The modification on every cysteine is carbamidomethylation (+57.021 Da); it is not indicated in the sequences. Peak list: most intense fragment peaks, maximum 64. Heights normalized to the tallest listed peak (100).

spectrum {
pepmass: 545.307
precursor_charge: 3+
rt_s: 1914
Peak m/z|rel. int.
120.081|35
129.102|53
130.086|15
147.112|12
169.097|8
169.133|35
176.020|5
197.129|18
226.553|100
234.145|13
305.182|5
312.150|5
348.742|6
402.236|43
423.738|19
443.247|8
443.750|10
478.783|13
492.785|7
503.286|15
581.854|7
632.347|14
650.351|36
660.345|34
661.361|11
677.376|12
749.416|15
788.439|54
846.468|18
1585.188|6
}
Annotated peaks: y(1) +K 147.112; y(2) +S 234.145; y(3) +A 305.182; y(4) +P 402.236; y(5) +T 503.286; y(6) +F 650.351; y(7) +V 749.416; y(8) +P 846.468; y(8)^2+ 423.738; b(5) 660.345; b(6) +K 788.439; b(7)^2+ +P 443.247; b(8)^2+ +V 492.785; y(1)-H2O 129.102; y(1)-NH3 130.086; y(6)-H2O 632.347; y(9)-H2O^2+ 478.783; internal-PA 169.097; internal-PV-CO 169.133; internal-PV 197.129; immonium F 120.081
Best match: FNRLEKPVFTPASK - secure, 99%
Chemical formula: C76H120N20O20 | Calculated monoisotopic mass: 1632.8988 Da | Matched intensity: 74% | Cleavages seen: 9 of 13 | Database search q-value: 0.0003 | Protein: Glycosidase (ENL60_01215, A0A832IM57) | Stretches of unproven order: F1-E5

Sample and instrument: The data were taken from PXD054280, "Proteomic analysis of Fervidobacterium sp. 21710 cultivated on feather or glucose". Sample details: organism: Fervidobacterium sp; strain: DSM 21710; genome: CP126500. Enzymatic digestion was performed using trypsin. These spectra were measured on Orbitrap Exploris 480.